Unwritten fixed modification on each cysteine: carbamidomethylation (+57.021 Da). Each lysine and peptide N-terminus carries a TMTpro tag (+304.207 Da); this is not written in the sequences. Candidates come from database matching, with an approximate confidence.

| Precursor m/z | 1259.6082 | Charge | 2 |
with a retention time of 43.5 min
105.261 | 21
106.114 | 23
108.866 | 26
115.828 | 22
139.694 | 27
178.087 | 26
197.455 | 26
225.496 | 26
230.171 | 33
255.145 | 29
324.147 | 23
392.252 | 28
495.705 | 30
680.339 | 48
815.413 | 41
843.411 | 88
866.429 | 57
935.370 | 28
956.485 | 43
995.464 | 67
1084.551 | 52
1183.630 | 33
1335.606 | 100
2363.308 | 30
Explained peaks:
ion	m/z
y7	866.429
y8	995.464
y11	1335.606
b1	392.252
b3	680.339
b4	843.411
b5	956.485
b6	1084.551
b7	1183.630
y2-NH3	255.145
a4	815.413
Likeliest peptide: SCQYLQVPQDEWSGYTPR [0.90]
Mods: only the fixed ones | Chemical formula: C105[13C]7H165N27[15N]2O35S | Mass error: +3.9 ppm | Share of listed intensity explained: 63% | Taxon: Mus musculus | Observed mass: 2517.202 Da | Order taken from the database: C2-Q3, P8-D10, W12-R18

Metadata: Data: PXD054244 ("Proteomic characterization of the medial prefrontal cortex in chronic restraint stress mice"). Source organism: Mus musculus. enzyme=trypsin. What were the spectra measured on? Orbitrap Fusion Lumos.